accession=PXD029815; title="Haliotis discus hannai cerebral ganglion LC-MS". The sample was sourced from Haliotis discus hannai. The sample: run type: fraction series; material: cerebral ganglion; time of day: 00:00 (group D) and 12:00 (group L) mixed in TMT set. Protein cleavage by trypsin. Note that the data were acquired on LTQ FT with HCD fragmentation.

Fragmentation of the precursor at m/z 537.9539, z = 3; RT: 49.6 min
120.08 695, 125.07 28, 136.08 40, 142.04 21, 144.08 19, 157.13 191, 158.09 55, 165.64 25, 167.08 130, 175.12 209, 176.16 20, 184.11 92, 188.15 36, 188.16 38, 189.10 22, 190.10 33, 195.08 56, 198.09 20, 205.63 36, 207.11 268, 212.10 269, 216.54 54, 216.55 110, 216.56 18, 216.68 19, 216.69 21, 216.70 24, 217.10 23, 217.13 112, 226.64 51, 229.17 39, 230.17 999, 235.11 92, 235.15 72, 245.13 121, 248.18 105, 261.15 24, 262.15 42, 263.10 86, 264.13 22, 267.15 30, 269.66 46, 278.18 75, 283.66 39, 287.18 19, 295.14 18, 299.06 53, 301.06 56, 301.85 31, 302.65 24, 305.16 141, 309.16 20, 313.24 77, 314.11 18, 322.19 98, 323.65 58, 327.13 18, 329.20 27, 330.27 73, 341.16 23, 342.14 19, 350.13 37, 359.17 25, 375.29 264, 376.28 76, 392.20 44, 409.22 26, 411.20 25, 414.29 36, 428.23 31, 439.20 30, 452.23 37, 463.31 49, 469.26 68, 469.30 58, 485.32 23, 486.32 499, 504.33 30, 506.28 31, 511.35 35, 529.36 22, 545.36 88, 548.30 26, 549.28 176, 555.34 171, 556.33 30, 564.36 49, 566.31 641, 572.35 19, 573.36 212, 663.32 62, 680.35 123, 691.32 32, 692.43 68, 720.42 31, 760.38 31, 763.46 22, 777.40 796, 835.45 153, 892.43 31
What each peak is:
| m/z | ion |
|---|---|
| 175.12 | y1 +R |
| 322.19 | y2 +F |
| 469.26 | y3 +F |
| 566.31 | y4 +P |
| 283.66 | y4 2+ |
| 680.35 | y5 +N |
| 777.40 | y6 +P |
| 892.43 | y7 +D |
| 486.32 | b2 +K[TMT6plex]Q |
| 573.36 | b3 +S |
| 287.18 | b3 2+ |
| 720.42 | b4 +F |
| 835.45 | b5 +D |
| 158.09 | y1-NH3 |
| 305.16 | y2-NH3 |
| 452.23 | y3-NH3 |
| 548.30 | y4-H2O |
| 549.28 | y4-NH3 |
| 663.32 | y5-NH3 |
| 760.38 | y6-NH3 |
| 469.30 | b2-NH3 |
| 235.15 | b2-NH3 2+ |
| 555.34 | b3-H2O |
| 556.33 | b3-NH3 |
| 278.18 | b3-H2O 2+ |
| 409.22 | b5-H2O 2+ |
| 330.27 | a1 |
| 545.36 | a3 |
| 692.43 | a4 |
| 184.11 | internal PN-CO |
| 207.11 | internal SF-CO |
| 212.10 | internal PN |
| 217.10 | internal SF-H2O |
| 217.13 | internal PF-CO |
| 235.11 | internal SF |
| 245.13 | internal PF |
| 263.10 | internal FD |
| 267.15 | internal FF-CO |
| 295.14 | internal FF |
| 309.16 | internal PNP |
| 327.13 | internal DPN |
| 350.13 | internal SFD |
| 359.17 | internal NPF |
| 392.20 | internal PFF |
| 120.08 | imm. F |
| 230.17 | whole tag |
Proposed peptide: K[TMT6plex]QSFDPNPFFR (confident)
Chemical formula: C73[13C]4H111N18[15N]O19
Matched intensity: 74%
Cleavages seen: 9 of 10
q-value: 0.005
Residues the ladder does not order: K1-Q2